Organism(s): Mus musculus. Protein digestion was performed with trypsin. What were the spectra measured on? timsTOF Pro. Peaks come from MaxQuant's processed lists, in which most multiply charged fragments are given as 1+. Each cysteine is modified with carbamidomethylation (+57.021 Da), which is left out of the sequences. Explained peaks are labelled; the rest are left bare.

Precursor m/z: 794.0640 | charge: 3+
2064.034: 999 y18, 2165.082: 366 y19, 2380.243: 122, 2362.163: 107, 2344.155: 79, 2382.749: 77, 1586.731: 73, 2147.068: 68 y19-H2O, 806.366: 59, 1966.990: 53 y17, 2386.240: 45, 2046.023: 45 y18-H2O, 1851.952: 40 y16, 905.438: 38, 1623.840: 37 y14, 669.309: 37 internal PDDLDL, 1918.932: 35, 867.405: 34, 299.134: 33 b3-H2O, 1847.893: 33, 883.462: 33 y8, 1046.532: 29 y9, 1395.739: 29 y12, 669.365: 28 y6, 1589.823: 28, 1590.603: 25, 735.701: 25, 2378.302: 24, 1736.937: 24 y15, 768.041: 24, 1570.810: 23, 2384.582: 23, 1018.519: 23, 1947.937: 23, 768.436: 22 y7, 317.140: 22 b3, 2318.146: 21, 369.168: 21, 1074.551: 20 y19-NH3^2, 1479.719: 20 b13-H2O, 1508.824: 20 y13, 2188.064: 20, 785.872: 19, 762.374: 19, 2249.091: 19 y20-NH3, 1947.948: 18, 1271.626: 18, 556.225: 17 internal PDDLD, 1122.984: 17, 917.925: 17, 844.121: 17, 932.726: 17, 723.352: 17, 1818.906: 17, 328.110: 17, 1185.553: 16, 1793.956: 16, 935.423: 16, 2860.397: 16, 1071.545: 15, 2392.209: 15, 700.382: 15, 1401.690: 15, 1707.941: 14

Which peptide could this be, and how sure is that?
{"NTTPDDLDLHVIYDVSHNIAK": 0.99}

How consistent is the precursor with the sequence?
Using the theoretical m/z of 794.0642, one obtains an error of -0.2 ppm.

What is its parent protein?
RNA-splicing ligase RtcB homolog (Rtcb, Q99LF4), residues 337 to 357.